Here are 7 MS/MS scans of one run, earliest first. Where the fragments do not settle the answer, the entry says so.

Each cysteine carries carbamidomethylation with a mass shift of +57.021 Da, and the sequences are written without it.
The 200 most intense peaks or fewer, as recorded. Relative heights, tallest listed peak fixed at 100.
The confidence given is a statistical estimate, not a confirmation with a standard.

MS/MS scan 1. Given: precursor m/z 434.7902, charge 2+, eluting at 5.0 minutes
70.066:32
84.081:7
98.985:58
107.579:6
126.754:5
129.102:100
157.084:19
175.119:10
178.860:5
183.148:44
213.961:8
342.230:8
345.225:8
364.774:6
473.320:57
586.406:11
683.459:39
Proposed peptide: GKPIKVAR - 95%
Molecular formula: C39H73N13O9
Explained peaks: 473.320: y4, 683.459: y6, 70.066: P immonium, 586.406: y5, 175.119: y1, 345.225: y3, 342.230: y6^2, 84.081: K-NH3 immonium

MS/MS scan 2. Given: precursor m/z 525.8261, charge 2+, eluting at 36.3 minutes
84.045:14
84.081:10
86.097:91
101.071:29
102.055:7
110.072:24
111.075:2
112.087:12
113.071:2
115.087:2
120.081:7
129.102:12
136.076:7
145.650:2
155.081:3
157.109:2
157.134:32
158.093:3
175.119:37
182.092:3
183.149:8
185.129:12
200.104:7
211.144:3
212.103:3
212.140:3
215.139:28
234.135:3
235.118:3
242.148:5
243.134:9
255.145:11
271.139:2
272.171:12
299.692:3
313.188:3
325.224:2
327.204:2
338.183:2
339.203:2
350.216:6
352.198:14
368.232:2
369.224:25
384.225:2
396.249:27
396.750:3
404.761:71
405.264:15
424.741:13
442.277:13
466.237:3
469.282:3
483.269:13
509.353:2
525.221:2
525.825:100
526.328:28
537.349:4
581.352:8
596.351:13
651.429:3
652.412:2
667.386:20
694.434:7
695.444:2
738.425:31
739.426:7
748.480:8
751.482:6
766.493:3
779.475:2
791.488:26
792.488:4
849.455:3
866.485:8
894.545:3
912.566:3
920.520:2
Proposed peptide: no confident match

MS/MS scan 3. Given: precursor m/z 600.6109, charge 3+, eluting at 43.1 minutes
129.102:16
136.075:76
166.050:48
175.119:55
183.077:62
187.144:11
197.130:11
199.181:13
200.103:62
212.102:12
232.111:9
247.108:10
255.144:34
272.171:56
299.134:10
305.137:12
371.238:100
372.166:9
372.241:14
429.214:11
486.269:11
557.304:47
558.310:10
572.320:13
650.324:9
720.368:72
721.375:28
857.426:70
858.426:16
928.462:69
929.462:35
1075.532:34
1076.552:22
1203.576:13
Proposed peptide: no reliable match

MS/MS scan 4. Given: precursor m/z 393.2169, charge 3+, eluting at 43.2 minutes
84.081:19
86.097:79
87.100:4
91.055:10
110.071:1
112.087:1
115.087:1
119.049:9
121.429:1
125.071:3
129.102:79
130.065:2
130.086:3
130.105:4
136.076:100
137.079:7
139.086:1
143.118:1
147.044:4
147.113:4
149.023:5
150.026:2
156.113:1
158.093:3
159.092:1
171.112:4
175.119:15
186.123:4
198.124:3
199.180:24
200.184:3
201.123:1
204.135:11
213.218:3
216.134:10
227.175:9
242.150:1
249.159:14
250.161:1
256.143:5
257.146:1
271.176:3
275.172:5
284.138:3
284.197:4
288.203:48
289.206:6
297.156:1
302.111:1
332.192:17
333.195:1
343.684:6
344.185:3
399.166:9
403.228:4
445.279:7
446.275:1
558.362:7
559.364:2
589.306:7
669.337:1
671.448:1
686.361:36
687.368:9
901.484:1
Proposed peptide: YISKPWDLR - 98%
Molecular formula: C56H84N14O14
Explained peaks: 136.076: Y immonium, 86.097: L/I immonium, 288.203: y2, 686.361: y5, 84.081: K-NH3 immonium, 175.119: y1, 249.159: a2, 216.134: int SK, 399.166: int PWD, 687.368: y5 isotope, 589.306: y4, 137.079: Y immonium isotope, 343.684: y5^2, 289.206: y2 isotope, 256.143: int PW-CO, 403.228: y3, 87.100: L/I immonium isotope, 198.124: int SK-H2O, 284.138: int PW, 344.185: y5^2 isotope, 271.176: y2-NH3, 158.093: y1-NH3, 201.123: int IS, 159.092: W immonium, 669.337: y5-NH3, 901.484: y7, 257.146: int PW-CO isotope, 250.161: a2 isotope, 302.111: int WD, 112.087: R-NH3 immonium

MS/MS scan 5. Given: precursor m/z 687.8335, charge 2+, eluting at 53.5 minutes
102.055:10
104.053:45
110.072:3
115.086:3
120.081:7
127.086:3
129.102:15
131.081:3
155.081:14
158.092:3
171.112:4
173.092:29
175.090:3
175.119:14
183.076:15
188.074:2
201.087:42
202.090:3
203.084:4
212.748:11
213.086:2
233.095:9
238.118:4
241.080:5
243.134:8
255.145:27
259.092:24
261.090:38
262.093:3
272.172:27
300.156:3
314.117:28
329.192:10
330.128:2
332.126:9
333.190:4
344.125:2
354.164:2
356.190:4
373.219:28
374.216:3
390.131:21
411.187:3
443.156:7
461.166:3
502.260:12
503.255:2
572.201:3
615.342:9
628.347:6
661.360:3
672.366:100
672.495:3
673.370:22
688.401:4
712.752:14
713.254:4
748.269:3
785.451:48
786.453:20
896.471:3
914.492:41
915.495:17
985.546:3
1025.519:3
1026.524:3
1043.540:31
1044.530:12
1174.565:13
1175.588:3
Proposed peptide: EMAEFEHVARR - 45% or EMAEEFHVARR - 5%
The order of two neighbouring residues is in doubt.
Explained peaks, assuming the first: 104.053: M immonium, 914.492: y7, 261.090: b2, 1043.540: y8, 314.117: b3-H2O, 915.495: y7 isotope, 175.119: y1, 102.055: a1, 233.095: a2, 332.126: b3, 120.081: F immonium, 443.156: b4-H2O, 1025.519: y8-H2O, 1026.524: y8-H2O isotope, 461.166: b4, 158.092: y1-NH3, 110.072: H immonium, 262.093: b2 isotope

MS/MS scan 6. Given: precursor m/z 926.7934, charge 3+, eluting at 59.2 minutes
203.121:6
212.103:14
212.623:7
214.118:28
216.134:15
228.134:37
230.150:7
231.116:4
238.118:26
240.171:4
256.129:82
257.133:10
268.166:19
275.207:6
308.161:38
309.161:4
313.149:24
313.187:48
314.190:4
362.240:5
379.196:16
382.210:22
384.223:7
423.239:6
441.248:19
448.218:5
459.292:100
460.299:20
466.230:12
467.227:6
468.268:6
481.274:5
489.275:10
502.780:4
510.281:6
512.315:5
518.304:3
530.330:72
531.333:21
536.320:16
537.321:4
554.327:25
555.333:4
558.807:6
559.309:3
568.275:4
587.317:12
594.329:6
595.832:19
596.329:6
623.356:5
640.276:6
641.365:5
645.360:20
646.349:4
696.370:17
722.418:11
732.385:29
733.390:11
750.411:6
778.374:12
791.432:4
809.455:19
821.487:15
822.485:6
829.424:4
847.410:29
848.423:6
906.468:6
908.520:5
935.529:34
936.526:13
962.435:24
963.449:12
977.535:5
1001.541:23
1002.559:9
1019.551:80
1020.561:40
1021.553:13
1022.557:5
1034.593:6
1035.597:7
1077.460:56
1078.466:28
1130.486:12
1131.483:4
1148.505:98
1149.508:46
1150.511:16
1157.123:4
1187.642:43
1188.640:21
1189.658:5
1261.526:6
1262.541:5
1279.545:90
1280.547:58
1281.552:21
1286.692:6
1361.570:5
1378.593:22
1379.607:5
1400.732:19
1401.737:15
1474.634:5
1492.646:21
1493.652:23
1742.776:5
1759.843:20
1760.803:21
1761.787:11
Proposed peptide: unidentified

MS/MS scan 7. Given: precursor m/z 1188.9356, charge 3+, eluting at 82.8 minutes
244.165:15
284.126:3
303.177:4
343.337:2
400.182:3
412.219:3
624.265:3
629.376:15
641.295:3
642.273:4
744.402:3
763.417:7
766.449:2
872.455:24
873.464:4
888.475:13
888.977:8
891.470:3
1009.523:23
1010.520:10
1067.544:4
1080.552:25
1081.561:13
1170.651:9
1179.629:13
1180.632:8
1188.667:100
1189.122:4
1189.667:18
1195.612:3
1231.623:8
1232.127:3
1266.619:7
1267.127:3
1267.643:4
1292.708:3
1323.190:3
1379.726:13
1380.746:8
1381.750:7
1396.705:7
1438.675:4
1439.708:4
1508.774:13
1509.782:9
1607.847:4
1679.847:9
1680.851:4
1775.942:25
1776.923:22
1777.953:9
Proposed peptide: no peptide assigned

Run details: Sample species: Hyphomicrobium sp. MC8b. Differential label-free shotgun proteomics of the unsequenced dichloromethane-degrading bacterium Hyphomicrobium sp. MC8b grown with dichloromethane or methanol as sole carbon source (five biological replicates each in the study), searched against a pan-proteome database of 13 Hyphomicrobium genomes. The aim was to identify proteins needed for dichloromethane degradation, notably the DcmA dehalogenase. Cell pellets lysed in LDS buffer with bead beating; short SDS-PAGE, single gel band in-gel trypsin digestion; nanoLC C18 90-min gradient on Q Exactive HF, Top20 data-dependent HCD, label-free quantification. Recorded for this sample: strain: MC8b; material: cells; medium: mineral minimal medium; time: exponential phase; genome: PRJEB40967. Cleaved with trypsin. Analysis was carried out on Q Exactive HF.